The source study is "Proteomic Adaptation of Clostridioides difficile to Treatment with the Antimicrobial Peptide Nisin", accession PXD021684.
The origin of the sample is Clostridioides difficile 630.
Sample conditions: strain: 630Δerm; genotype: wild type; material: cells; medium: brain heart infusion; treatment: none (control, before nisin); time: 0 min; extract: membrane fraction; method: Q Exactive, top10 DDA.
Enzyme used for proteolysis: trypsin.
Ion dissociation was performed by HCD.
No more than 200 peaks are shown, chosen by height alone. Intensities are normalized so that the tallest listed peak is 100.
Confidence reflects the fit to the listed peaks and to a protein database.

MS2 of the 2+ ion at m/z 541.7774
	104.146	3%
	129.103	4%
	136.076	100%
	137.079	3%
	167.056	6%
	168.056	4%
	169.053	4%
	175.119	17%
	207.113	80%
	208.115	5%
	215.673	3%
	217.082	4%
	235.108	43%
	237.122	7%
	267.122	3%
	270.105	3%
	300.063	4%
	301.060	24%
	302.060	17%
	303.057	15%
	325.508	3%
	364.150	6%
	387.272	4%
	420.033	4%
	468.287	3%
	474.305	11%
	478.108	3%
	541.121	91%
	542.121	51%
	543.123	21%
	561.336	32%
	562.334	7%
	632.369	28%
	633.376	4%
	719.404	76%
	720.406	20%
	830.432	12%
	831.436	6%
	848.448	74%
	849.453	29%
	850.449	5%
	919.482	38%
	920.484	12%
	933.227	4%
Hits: {"YAESASSIVR": "99%"}
Modified residues: none | Precursor mass error: -0.1 ppm | Share of listed intensity explained: 69% | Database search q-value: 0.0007 | Protein: PTS system, mannose-specfic IIC component (CD630_30130, Q184K3) | Location: 56-65 | Species: Clostridioides difficile
Fragment ions:
136.076 imm(Y)
207.113 a2
719.404 y7
848.448 y8
235.108 b2
919.482 y9
561.336 y5
849.453 y8 M+1
632.369 y6
720.406 y7 M+1
175.119 y1
830.432 y8-H2O
920.484 y9 M+1
474.305 y4
562.334 y5 M+1
364.150 b3
831.436 y8-H2O M+1
850.449 y8 M+2
208.115 a2 M+1
387.272 y3
633.376 y6 M+1
217.082 ES internal
137.079 imm(Y) M+1